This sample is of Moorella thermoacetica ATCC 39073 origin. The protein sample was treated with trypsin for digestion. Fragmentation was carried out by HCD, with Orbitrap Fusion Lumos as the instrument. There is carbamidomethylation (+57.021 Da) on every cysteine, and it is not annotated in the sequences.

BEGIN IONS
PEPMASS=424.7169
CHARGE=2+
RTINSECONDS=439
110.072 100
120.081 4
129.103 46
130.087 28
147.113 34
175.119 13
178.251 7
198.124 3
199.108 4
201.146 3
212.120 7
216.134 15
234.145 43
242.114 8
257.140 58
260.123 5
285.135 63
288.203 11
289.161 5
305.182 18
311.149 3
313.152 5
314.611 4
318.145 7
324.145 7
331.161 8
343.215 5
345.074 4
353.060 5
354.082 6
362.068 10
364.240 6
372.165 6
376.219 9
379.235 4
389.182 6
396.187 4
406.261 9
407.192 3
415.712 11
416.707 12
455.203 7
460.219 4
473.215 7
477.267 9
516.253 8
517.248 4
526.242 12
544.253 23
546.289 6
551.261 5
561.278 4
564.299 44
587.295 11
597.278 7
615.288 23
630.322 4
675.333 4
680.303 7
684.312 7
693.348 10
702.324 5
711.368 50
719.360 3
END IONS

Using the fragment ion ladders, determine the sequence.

Converting the precursor at m/z 424.7169 (2+) to neutral mass gives 847.419 Da.

The y series goes from the C-terminus, and its starting value is water plus a proton (19.018):
y1 147.113: +128.095 = K
y2 234.145: +87.032 = S
y3 305.182: +71.037 = A
y4 376.219: +71.037 = A
y5 477.267: +101.048 = T
y6 564.299: +87.032 = S
y7 711.368: +147.069 = F
Spacing between the final y ion and MH+: 137.06 = H

Starting from a proton (1.007), the b series reads from the N-terminus:
b2 285.135: +284.128 = maybe F + H; order not shown
b3 372.165: +87.030 = S
b4 473.215: +101.050 = T
b5 544.253: +71.038 = A
b6 615.288: +71.035 = A
b7 702.324: +87.036 = S
From the end of the b ladder to the whole peptide (MH+, less water): 128.09 = K

The match is HFSTAASK (calculated mass 847.419 Da).

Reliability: 99%
Ion assignments:
110.072,Imm-H
285.135,b2
257.140,a2
711.368,y7
129.103,y1-H2O
564.299,y6
234.145,y2
147.113,y1
130.087,y1-NH3
544.253,b5
615.288,b6
305.182,y3
216.134,y2-H2O
526.242,b5-H2O
587.295,a6
415.712,precursor-H2O(2+)
376.219,y4
477.267,y5
331.161,internal-STAA
242.114,internal-STA-H2O
516.253,a5
684.312,b7-H2O
455.203,b4-H2O
597.278,b6-H2O
473.215,b4
546.289,y6-H2O
372.165,b3
702.324,b7
260.123,internal-STA
120.081,Imm-F
407.192,internal-FSTA